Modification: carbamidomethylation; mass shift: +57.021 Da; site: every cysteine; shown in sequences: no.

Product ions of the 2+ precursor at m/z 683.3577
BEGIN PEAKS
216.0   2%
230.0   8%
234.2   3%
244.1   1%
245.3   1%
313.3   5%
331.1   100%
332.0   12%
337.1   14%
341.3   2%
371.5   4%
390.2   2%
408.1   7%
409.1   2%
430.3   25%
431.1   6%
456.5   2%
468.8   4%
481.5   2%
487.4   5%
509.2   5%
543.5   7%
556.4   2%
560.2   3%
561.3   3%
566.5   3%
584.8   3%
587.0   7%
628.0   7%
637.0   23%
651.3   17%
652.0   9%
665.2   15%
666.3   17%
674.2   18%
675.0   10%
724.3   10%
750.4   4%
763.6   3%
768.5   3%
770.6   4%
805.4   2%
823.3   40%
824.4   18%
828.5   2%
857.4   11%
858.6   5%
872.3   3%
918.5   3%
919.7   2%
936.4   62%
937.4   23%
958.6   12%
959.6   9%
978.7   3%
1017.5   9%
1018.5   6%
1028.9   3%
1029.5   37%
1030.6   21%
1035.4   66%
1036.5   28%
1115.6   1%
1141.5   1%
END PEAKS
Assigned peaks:
- 234.2: y2
- 331.1: y3
- 430.3: y4
- 543.5: y5
- 857.4: y8
- 958.6: y9
- 1029.5: y10
- 337.1: b2
- 408.1: b3
- 509.2: b4
- 724.3: b6
- 823.3: b7
- 936.4: b8
- 1035.4: b9
- 216.0: y2-H2O
- 390.2: b3-H2O
- 805.4: b7-H2O
- 918.5: b8-H2O
- 1017.5: b9-H2O
- 674.2: precursor-H2O^2+
- 409.1: b3 13C
- 431.1: y4 13C
- 824.4: b7 13C
- 858.6: y8 13C
- 937.4: b8 13C
- 959.6: y9 13C
- 1030.6: y10 13C
- 1036.5: b9 13C
Interpretation: (ac)-YMATSQVLVPSK
Match probability: 85%
Not ruled out: other [15%]
PTMs: acetylation on the N-terminus | Formula: C61H100N14O19S | Theoretical neutral mass: 1364.7010 Da | Bonds covered: 8 of 11 | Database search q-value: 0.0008 | Neutral mass: 1364.701 Da

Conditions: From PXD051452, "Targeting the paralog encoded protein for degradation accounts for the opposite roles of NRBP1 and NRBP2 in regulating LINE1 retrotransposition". Sample source (organism): Homo sapiens. Sample conditions: strain: MCF-7; material: cells; extract: immunoprecipitate, in-gel trypsin digest. Protease used: trypsin. MS2 resolution: low (0.5 m/z tolerance).